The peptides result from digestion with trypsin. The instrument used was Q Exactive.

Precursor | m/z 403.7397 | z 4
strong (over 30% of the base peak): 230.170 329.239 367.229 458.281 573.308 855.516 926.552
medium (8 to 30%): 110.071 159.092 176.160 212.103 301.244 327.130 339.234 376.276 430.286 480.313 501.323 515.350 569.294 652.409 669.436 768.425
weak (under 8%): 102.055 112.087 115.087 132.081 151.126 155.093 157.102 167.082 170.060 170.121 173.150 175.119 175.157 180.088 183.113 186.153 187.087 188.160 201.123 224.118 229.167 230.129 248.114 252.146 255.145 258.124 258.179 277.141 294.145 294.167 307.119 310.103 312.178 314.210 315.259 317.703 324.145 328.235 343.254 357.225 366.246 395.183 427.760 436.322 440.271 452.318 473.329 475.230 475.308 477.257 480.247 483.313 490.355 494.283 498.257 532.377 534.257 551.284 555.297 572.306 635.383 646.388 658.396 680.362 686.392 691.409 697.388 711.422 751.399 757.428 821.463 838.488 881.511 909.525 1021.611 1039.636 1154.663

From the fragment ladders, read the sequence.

Precursor record: m/z 403.7397 | charge 4+ | neutral mass 1610.930 Da.

y ions read from the C-terminal end; the starting point is water plus a proton (19.018):
y1 376.276: +357.258 = K(+229.16)
y2 532.377: +156.101 = R
y3 669.436: +137.059 = H
y4 855.516: +186.080 = W
y5 926.552: +71.036 = A
y6 1039.636: +113.084 = L/I
y7 1154.663: +115.027 = D
Step from the last y ion to MH+: 457.27 = a gap that fits D + L/I, or E + V, or M + P, after taking off the terminal +229.16 (order open)

b ions, from the N-terminus, starting at a proton (1.007):
b1 329.239: +328.232 = V with the terminal +229.16
b2 458.281: +129.042 = E
b3 573.308: +115.027 = D
b4 686.392: +113.084 = L/I
b5 757.428: +71.036 = A

The match is the peptide (+229.16)-VEDLAWHRK(+229.16). Its calculated mass is 1610.930 Da. Caveat: nothing in these steps tells L from I.

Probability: 99%
Fragment assignments:
| m/z | ion |
|---|---|
| 376.276 | y1 |
| 532.377 | y2 |
| 669.436 | y3 |
| 855.516 | y4 |
| 926.552 | y5 |
| 1039.636 | y6 |
| 1154.663 | y7 |
| 329.239 | b1 |
| 458.281 | b2 |
| 573.308 | b3 |
| 686.392 | b4 |
| 757.428 | b5 |
| 515.350 | y2-NH3 |
| 258.179 | y2-NH3 2+ |
| 652.409 | y3-NH3 |
| 838.488 | y4-NH3 |
| 909.525 | y5-NH3 |
| 440.271 | b2-H2O |
| 555.297 | b3-H2O |
| 301.244 | a1 |
| 430.286 | a2 |
| 658.396 | a4 |
| 230.129 | int AW-CO |
| 258.124 | int AW |
| 294.167 | int HR |
| 324.145 | int WH |
| 395.183 | int AWH |
| 480.247 | int WHR |
| 551.284 | int AWHR |
| 102.055 | imm(E) |
| 110.071 | imm(H) |
| 112.087 | imm(R-NH3) |
| 159.092 | imm(W) |
| 230.170 | tag ion |